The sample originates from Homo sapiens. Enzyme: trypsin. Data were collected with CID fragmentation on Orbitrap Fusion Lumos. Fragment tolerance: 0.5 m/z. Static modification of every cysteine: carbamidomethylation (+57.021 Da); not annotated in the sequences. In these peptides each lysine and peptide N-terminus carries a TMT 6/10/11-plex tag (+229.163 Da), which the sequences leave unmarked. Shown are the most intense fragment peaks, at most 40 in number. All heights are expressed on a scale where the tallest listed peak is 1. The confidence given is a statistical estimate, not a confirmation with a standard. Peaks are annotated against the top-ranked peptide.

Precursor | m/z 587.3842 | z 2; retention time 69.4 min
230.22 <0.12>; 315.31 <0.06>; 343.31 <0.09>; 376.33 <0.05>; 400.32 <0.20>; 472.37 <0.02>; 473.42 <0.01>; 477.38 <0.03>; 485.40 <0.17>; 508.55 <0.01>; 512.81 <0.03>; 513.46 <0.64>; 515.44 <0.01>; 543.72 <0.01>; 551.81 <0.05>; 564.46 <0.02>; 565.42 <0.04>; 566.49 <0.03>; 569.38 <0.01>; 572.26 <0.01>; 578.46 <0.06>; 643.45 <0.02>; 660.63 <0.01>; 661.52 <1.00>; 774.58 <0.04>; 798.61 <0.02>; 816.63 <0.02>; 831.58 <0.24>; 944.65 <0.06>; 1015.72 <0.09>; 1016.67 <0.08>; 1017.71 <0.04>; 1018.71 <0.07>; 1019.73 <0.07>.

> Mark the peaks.
376.33 (y1 +K), 477.38 (y2 +T), 564.46 (y3 +S), 661.52 (y4 +P), 774.58 (y5 +I), 831.58 (y6 +G), 343.31 (b1 +I), 400.32 (b2 +G), 513.46 (b3 +I), 798.61 (b6 +PST), 643.45 (y4-H2O), 315.31 (a1), 485.40 (a3), 578.46 (parent-H2O++)

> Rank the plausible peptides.
IGIPSTK (99%)